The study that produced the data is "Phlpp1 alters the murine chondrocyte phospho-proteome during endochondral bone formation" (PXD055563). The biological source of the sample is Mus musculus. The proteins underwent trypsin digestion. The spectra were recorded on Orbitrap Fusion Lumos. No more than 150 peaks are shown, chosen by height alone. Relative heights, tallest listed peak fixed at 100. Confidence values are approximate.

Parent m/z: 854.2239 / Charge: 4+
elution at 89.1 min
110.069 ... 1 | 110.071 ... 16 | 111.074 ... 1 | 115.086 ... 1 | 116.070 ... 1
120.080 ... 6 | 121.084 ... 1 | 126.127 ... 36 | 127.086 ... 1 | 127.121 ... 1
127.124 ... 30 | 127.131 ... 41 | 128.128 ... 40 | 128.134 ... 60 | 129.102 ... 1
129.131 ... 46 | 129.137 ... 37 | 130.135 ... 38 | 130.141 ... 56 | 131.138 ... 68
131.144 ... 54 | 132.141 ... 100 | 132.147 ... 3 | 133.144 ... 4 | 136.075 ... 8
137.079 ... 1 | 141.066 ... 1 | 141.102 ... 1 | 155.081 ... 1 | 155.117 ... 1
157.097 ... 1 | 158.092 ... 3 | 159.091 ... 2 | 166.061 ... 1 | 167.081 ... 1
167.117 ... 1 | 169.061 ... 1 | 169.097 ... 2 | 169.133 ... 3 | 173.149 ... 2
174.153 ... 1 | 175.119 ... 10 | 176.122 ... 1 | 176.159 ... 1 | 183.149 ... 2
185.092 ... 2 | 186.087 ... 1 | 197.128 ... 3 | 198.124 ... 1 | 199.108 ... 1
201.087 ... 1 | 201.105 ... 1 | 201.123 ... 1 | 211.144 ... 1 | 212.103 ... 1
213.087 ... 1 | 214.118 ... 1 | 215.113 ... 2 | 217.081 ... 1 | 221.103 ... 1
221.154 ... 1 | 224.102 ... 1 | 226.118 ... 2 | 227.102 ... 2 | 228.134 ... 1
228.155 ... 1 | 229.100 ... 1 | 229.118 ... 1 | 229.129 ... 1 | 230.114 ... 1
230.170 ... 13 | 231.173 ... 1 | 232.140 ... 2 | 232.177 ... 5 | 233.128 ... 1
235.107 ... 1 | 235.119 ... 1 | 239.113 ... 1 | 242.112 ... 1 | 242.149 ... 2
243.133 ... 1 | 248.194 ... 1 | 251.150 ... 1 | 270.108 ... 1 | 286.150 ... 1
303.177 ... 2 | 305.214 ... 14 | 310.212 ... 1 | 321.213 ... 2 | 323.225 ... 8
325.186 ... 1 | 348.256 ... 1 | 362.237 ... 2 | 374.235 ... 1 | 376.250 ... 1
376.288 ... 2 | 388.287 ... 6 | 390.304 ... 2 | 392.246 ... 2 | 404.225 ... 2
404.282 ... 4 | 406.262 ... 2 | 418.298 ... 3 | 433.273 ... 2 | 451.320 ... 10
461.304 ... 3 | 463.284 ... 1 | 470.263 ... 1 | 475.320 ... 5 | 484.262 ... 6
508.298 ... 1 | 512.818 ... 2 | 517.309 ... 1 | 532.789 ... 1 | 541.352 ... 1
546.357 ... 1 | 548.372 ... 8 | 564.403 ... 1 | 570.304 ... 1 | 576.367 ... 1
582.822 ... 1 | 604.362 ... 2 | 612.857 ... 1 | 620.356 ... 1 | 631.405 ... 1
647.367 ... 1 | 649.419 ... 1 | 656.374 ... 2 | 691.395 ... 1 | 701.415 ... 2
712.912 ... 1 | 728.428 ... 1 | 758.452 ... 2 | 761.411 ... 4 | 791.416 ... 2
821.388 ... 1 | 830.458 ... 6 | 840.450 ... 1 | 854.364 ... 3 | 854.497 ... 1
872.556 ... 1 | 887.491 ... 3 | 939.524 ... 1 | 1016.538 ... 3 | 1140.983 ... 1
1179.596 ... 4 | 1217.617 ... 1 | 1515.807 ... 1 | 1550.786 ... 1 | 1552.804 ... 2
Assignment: [TMTpro]-SK[TMTpro]AEAESLYQSK[TMTpro]YEELQITAGR (confidence 0.99)
Formula: C132[13C]21H248N32[15N]6O48
Theoretical neutral mass: 3412.8660 Da
Precursor mass error: +0.1 ppm
Intensity explained: 75%
Cleavages seen: 14 of 21
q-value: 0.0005
Source protein: Keratin, type II cytoskeletal 1 (KRT1, P04264)
Location: 365-386
Organism: Homo sapiens
Precursor neutral mass: 3412.866 Da
Order not shown by the fragments: K2-E4, A5-E6, Y9-K12, L16-Q17
Peak annotations:
mz,ion
132.141,tag reporter
131.138,tag reporter
128.134,tag reporter
130.141,tag reporter
131.144,tag reporter
129.131,tag reporter
127.131,tag reporter
128.128,tag reporter
130.135,tag reporter
129.137,tag reporter
126.127,tag reporter
127.124,tag reporter
305.214,tag ion
175.119,y1
136.075,Imm-Y
133.144,tag reporter
1179.596,y10
132.147,tag reporter
887.491,y8
158.092,y1-17
1016.538,y9
512.818,b4^2+
404.225,y4
656.374,b7^2+
232.140,y2
758.452,y7
215.113,y2-17
303.177,y3
392.246,b1
127.121,tag reporter
517.309,y5
712.912,b8^2+
612.857,b6^2+
286.150,y3-17
230.114,int(TAG)
212.103,int(TAG-18)
647.367,b7-18^2+
137.079,Imm-Y iso1
176.122,y1 iso1